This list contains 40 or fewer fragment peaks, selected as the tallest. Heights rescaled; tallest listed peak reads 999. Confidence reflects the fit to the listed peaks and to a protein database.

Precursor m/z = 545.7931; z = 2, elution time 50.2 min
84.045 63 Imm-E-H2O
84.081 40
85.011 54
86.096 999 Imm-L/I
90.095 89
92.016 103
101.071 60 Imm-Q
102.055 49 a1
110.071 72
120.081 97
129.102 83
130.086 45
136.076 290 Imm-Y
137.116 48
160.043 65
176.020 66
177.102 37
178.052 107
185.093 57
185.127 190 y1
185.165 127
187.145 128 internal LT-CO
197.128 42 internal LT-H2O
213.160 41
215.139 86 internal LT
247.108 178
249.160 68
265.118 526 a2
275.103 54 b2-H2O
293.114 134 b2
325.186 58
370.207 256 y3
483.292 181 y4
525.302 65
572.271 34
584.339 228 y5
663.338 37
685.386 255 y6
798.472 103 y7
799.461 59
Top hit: EYLTTLGQR[+10.0083] (prob. 99%)
Mods: a heavy SILAC label on R9
Calculated mass: 1089.5694 Da
Explained intensity: 69%
Backbone bonds with an ion: 6 of 8
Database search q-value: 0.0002
Protein match: ATP-dependent RNA helicase DHX30 (DHX30, Q7L2E3)
Position in protein: 865-873
Precursor neutral mass: 1089.572 Da

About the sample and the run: The sample was taken from Homo sapiens. Sample conditions: strain: HEK293; material: cells; extract: streptavidin pulldown; silac mix: light naive cells vs heavy SBP-tagged eIF4A1-expressing cells. Enzyme used for proteolysis: trypsin. Spectra were acquired on Q Exactive.